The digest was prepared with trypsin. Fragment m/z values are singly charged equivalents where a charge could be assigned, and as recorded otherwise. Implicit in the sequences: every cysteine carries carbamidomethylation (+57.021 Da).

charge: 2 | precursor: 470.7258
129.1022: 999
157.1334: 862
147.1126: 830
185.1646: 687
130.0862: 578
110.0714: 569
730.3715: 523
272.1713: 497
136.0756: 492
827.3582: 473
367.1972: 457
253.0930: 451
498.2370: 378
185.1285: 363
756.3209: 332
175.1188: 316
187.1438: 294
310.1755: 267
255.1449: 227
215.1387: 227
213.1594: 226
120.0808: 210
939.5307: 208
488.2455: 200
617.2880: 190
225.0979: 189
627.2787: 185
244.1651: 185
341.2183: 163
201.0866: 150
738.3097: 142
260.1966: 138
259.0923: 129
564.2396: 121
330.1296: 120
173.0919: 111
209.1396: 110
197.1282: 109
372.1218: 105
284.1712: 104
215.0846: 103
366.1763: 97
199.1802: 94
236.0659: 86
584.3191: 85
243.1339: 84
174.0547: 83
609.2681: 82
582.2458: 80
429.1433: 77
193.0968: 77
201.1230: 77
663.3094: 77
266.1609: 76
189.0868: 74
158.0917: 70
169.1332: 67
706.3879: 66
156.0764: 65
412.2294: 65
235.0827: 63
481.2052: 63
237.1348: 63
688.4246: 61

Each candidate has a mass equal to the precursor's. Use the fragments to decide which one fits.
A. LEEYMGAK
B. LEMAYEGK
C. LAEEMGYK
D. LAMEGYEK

C: LAEEMGYK. Matched b and y ions per candidate: 3 for A, 3 for B, 8 for C and 4 for D.

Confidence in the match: 0.99
Peak annotations: 129.1022 y1-H2O, 157.1334 a2, 147.1126 y1, 130.0862 y1-NH3, 136.0756 immonium Y, 827.3582 y7, 367.1972 y3, 498.2370 y4, 185.1285 b2, 756.3209 y6, 310.1755 y2, 627.2787 y5, 738.3097 y6-H2O, 330.1296 internal AEE, 609.2681 y5-H2O, 481.2052 y4-NH3